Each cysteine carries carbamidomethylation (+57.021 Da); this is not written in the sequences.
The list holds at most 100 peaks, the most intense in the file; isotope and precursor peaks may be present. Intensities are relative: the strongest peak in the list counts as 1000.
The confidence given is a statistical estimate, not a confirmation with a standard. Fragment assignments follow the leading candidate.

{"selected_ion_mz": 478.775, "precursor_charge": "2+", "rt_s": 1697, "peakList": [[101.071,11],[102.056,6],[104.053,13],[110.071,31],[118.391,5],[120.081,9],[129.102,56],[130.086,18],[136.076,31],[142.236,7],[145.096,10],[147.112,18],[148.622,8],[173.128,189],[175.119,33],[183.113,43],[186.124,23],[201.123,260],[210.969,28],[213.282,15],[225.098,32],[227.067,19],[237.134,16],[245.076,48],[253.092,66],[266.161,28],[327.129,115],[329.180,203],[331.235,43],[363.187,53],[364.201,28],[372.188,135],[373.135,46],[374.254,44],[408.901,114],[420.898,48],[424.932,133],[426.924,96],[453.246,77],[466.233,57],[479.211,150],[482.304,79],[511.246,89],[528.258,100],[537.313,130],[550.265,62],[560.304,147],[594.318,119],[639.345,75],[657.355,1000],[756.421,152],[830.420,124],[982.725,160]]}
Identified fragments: y1 +K at 147.112 | y3 +LA at 331.235 | y6 +GGD at 560.304 | y7 +P at 657.355 | y7²⁺ at 329.180 | y8 +V at 756.421 | b2 +TV at 201.123 | y1-H2O at 129.102 | y1-NH3 at 130.086 | y7-H2O at 639.345 | b2-H2O at 183.113 | a2 at 173.128 | internal PGGD at 327.129
Candidate sequences:
* TVVPGGDLAK (confidence 99%)
Formula: C42H73N11O14 | Matched intensity: 50% | Order not fixed by the main ion series: T1-V2, G5-D7, L8-A9

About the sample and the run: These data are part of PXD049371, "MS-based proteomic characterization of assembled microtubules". The sample was sourced from Bos taurus. The sample: material: purified brain tubulin; treatment: none (purified tubulin). enzyme=trypsin. What were the spectra measured on? Q Exactive HF.